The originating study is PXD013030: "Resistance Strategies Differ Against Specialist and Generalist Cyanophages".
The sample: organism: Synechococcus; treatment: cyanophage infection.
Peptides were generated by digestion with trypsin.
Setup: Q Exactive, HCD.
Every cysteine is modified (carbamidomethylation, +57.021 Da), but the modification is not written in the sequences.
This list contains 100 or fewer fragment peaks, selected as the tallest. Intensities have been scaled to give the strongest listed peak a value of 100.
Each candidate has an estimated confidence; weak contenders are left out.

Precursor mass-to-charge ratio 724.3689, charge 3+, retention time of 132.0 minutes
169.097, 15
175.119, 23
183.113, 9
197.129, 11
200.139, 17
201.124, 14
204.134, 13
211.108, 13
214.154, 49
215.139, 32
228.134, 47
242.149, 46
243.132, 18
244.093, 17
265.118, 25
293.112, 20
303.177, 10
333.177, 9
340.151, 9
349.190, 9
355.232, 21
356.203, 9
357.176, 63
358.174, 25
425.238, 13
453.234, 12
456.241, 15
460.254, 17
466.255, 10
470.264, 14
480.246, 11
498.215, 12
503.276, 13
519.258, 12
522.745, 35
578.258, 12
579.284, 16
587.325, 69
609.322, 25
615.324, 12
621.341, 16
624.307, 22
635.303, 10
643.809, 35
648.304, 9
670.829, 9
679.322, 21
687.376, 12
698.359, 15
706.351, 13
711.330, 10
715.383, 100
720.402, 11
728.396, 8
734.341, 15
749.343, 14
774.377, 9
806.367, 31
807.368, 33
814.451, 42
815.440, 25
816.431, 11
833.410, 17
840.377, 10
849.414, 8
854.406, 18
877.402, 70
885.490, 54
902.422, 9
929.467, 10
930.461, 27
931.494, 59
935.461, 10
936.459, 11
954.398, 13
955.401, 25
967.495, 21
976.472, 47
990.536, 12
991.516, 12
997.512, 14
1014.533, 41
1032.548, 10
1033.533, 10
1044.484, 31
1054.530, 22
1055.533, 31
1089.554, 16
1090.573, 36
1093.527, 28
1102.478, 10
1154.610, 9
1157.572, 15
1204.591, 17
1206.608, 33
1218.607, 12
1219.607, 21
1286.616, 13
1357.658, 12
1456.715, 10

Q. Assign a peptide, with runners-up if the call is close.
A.
1. AAGRFPSQNDLEAVQGNIQR, probability 0.99

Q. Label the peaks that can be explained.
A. y1 175.12, b5-H2O++ 243.13, y2 303.18, b4 356.20, b5 503.28, b10++ 522.75, b11++ 579.28, y5 587.33, b12++ 643.81, b13++ 679.32, y6-NH3 698.36, y6 715.38, y7 814.45, y8 885.49, y9-NH3 997.51, y9 1014.53, b10 1044.48, b11 1157.57, b12 1286.62, b13 1357.66, b14 1456.72

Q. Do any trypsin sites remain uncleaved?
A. 1 missed, following R4.

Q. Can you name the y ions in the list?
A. y1, y2, y5, y6, y7, y8 and y9.

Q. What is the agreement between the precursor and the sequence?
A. The m/z calculates to 724.3699, so the error is -1.4 ppm.